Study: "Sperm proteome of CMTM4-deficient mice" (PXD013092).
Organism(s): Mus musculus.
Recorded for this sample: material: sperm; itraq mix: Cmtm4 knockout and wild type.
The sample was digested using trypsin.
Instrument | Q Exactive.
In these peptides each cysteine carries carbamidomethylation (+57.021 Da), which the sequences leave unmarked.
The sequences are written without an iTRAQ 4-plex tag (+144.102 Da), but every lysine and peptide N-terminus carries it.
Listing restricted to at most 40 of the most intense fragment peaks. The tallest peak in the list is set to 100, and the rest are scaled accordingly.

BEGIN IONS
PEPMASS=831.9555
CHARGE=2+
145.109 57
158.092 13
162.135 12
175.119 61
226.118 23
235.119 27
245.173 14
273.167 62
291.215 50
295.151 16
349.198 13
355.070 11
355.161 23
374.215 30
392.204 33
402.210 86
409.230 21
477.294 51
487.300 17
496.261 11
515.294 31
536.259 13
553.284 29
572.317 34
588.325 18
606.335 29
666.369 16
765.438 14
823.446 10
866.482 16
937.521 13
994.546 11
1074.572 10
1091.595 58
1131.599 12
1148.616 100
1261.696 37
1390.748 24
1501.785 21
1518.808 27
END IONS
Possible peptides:
* QELGPGATVLGSPHR - 0.99
Mods: only the fixed ones
Molecular formula: C69[13C]3H119N22[15N]O22
Calculated mass: 1661.8971 Da
Mass error: -0.4 ppm
Intensity explained: 78%
Bond coverage: 13 of 14
Source protein: Actin-like 11 (Actl11, Q9D5V1)
Residues: 1153-1167
Protein's organism: Mus musculus
Peak assignments: whole tag 145.109, y(1)-NH3 158.092, y(1) 175.119, int PGA 226.118, int PH 235.119, a(1) 245.173, b(1) 273.167, y(2)-NH3 295.151, a(2) 374.215, y(3)-NH3 392.204, b(2) 402.210, y(3) 409.230, a(3) 487.300, y(4) 496.261, b(3) 515.294, y(5)-NH3 536.259, y(5) 553.284, b(4) 572.317, y(6) 666.369, y(7) 765.438, precursor-NH3 2+ 823.446, y(8) 866.482, y(9) 937.521, y(10) 994.546, y(11)-NH3 1074.572, y(11) 1091.595, y(12)-NH3 1131.599, y(12) 1148.616, y(13) 1261.696, y(14) 1390.748